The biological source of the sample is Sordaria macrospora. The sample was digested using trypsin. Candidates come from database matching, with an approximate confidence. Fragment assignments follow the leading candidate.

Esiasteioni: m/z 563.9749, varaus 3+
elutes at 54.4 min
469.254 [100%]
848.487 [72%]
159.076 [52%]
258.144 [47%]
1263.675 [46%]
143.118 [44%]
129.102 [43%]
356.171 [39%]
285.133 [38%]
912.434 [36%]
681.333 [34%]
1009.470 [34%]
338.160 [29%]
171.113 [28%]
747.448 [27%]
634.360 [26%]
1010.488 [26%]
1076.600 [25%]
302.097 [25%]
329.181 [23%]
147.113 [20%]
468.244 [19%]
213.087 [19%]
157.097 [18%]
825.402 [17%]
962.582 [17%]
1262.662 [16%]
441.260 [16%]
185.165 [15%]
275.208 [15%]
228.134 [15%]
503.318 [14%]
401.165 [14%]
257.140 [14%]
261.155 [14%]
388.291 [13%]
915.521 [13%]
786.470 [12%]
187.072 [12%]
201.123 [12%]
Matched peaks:
129.102,y1-H2O
147.113,y1
159.076,b2
228.134,internal GVA
258.144,b3
275.208,y2
302.097,internal GED
329.181,b4
388.291,y3
401.165,internal VGED
503.318,y4
634.360,y5
747.448,y6
848.487,y7
1076.600,y9
1262.662,y11
Putative peptide: TGVAVGEDITLMDIKK
Assignment confidence: 99%
Theoretical neutral mass: 1688.9019 Da
Precursor mass error: +0.6 ppm
Bonds covered: 12 of 15
From protein: Glutamate synthase [NADH] (SMACR_02431, A0A8S8ZNE8)
Position in protein: 1824-1839
Organism: Sordaria macrospora
Stretches of unproven order: T1-G2, G6-E7, D8-I9
Likely co-fragmented peptide: HFAIPDPSDEITGYK/3 at m/z 563.94, with b2 285.133, b3 356.171, y4 468.244, b4 469.254, b6 681.333, y7 825.402, y8 912.434